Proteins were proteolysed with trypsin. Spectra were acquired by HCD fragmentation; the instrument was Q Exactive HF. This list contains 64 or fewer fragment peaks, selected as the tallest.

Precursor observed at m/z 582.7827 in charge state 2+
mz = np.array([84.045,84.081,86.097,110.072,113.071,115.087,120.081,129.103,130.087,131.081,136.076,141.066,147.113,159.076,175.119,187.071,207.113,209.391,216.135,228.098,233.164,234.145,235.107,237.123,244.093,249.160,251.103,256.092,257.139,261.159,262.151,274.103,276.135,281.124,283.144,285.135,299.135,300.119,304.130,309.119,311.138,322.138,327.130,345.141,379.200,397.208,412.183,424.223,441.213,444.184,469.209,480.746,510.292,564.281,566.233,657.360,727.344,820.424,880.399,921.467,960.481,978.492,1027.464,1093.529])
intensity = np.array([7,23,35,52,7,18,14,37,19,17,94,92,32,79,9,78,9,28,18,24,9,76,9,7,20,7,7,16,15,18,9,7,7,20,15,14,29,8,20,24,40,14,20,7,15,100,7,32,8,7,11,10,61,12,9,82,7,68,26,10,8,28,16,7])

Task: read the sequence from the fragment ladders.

Neutral precursor mass: 1163.551 Da, from m/z 582.7827 at charge 2+.

y-ion ladder, read starting at the C-terminus, from H2O plus a proton (19.018):
y1 147.113: +128.095 = K
y2 234.145: +87.032 = S
y3 397.208: +163.063 = Y
y4 510.292: +113.084 = L/I
y5 657.360: +147.068 = F
y6 820.424: +163.064 = Y
y7 921.467: +101.043 = T
y8 978.492: +57.025 = G
y9 1093.529: +115.037 = D
Gap from the last y ion to MH+: 71.03 = A

Stepping through the b ions from the N-terminus, beginning from a proton (1.007):
b? 187.071: +186.064 = maybe W, or A + D, or E + G; order not shown
b? 244.093: +57.022 = G
b? 345.141: +101.048 = T

Matched peptide: ADGTYFLYSK. Calculated mass: 1163.550 Da. Telling L from I takes more than these masses.

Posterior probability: 0.99
Labelled peaks: 84.08 -> imm. K-NH3 | 86.10 -> imm. L/I | 120.08 -> imm. F | 129.10 -> y1-H2O | 130.09 -> y1-NH3 | 136.08 -> imm. Y | 147.11 -> y1 | 159.08 -> a2 | 187.07 -> b2 | 216.14 -> y2-H2O | 233.16 -> int. FL-CO | 234.15 -> y2 | 244.09 -> b3 | 251.10 -> int. YS | 256.09 -> int. DGT-H2O | 261.16 -> int. FL | 274.10 -> int. DGT | 283.14 -> int. YF-CO | 304.13 -> int. GTY-H2O | 311.14 -> int. YF | 322.14 -> int. GTY | 327.13 -> b4-H2O | 345.14 -> b4 | 379.20 -> y3-H2O | 397.21 -> y3 | 412.18 -> int. TYF | 424.22 -> int. YFL | 469.21 -> int. GTYF | 480.75 -> y8-H2O++ | 510.29 -> y4 | 657.36 -> y5 | 820.42 -> y6 | 921.47 -> y7 | 960.48 -> y8-H2O | 978.49 -> y8 | 1093.53 -> y9